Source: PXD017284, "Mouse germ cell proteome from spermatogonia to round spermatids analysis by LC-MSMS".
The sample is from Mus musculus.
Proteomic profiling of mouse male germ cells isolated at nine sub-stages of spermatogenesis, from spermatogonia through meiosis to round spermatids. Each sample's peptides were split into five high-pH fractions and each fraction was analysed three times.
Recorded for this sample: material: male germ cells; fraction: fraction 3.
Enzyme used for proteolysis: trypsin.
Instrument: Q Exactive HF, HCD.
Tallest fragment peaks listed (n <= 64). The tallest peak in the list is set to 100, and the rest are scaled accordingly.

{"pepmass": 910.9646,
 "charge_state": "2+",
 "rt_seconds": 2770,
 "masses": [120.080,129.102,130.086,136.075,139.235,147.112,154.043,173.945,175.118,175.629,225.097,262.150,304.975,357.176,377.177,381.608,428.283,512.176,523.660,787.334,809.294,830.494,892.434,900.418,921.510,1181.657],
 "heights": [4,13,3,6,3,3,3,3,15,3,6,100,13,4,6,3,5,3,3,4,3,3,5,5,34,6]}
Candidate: SHDGDKFIPAPPSSPLR
Conf.: 90%
Other contenders: none found
Mods: none
Precursor mass error: -3.9 ppm
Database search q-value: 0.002
Protein: CCR4-NOT transcription complex subunit 10 (Cnot10, Q8BH15)
Organism: Mus musculus
Residues the ladder does not order: S1-H2, D3-D5, P9-L16
Fragment ions:
  120.080 immonium F
  175.118 y1
  225.097 b2
  512.176 b5
  787.334 b7
  900.418 b8
  921.510 y9
  1181.657 y11